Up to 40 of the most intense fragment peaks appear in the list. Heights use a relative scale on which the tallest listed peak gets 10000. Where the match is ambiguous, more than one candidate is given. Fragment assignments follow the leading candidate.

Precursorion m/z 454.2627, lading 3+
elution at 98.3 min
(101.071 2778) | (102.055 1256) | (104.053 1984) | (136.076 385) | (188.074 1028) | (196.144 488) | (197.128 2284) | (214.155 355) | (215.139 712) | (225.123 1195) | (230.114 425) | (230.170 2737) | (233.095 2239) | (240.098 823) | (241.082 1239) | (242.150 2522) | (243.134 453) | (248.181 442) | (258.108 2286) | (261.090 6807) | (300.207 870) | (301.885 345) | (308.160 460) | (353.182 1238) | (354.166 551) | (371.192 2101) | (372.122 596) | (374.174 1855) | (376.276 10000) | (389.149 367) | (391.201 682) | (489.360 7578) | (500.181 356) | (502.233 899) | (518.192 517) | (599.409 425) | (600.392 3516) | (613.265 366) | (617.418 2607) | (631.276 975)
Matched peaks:
mz,ion
376.276,y1
489.360,y2
617.418,y3
261.090,b2
374.174,b3
502.233,b4
631.276,b5
599.409,y3-H2O
600.392,y3-NH3
613.265,b5-H2O
233.095,a2
214.155,int(LQ-CO)
215.139,int(EL-CO)
225.123,int(EL-H2O)
230.114,int(QE-CO)
240.098,int(QE-H2O)
242.150,int(LQ)
243.134,int(EL)
258.108,int(QE)
353.182,int(ELQ-H2O)
371.192,int(ELQ)
101.071,imm. Q
102.055,imm. E
104.053,imm. M
230.170,cleaved tag
Best hit: MELQEIQLK(tmt)
Match confidence: low, 50%
Other candidates: MEIQEIQLK(tmt), low, 50%
These differ only by I and L, which have the same mass.
Precursor neutral mass: 1359.766 Da

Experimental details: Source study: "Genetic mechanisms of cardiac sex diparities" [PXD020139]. This one is from Mus musculus. Conditions of this sample: material: heart; mixed conditions: sexes and strains or genotypes in one TMT set; fraction: 3. Enzyme: trypsin. The spectra come from Q Exactive HF, and fragmentation was by HCD.